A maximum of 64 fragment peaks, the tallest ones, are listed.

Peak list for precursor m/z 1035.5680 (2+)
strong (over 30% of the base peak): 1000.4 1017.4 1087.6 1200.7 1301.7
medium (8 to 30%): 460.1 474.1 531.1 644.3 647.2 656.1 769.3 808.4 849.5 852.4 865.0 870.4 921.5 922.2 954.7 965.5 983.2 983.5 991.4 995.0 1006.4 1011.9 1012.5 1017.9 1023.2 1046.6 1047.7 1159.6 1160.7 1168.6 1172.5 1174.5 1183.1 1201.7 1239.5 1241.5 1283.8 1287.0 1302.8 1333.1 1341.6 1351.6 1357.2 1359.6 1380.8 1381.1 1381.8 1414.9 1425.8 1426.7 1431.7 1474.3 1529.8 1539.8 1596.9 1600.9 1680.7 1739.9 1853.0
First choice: IDIGAADITLSNEILAEIAK
Confidence in the match: 99%
Alternatives: none in contention
PTMs: none
Formula: C91H156N22O32
Mass error: -2.0 ppm
Explained intensity: 52%
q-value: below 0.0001
Precursor neutral mass: 2069.121 Da
Fragment ions: 460.1: y4; 531.1: y5; 644.3: y6; 1000.4: y9; 1087.6: y10; 1200.7: y11; 1301.7: y12; 1414.9: y13; 1529.8: y14; 1600.9: y15; 865.0: y17++; 921.5: y18++; 656.1: b7; 769.3: b8; 870.4: b9; 983.5: b10; 1426.7: b14; 1539.8: b15; 1739.9: b17; 1853.0: b18; 852.4: b9-H2O; 965.5: b10-H2O; 1201.7: y11 isotope; 1302.8: y12 isotope

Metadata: The sample analysed here came from Rhizobium cf. leguminosarum. Sample details: material: whole cell lysate; treatment: sulfoquinovose. Protein cleavage by trypsin. The peptide ions were fragmented by CID; the mass spectrometer was LTQ Orbitrap Elite. Fragment tolerance: 0.5 m/z.